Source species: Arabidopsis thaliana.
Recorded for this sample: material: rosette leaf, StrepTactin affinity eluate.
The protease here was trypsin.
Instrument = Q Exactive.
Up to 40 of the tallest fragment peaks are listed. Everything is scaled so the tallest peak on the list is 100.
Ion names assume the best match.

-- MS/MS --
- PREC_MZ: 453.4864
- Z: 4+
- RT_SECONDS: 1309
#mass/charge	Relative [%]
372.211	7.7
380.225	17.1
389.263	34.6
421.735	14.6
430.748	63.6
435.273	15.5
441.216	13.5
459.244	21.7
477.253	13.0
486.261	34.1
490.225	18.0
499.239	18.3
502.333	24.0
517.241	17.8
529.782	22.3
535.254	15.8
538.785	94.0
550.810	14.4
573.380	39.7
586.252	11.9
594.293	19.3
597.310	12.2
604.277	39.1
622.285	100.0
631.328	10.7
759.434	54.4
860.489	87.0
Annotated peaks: y4 = 502.333 | y5 +A = 573.380 | y7 +GE = 759.434 | y7²⁺ = 380.225 | y8 +T = 860.489 | y8²⁺ = 430.748 | y10²⁺ +SE = 538.785 | b6 = 622.285 | y8-H2O²⁺ = 421.735 | y9-H2O²⁺ = 486.261 | y10-H2O²⁺ = 529.782 | b5-H2O = 441.216 | b6-H2O = 604.277 | a6 = 594.293
Peptide candidates:
  DKAGSYLSETGEAIKNK (0.90)
Modified residues: none
Chemical formula: C77H127N21O29
Error: +3.1 ppm
Intensity explained: 75%
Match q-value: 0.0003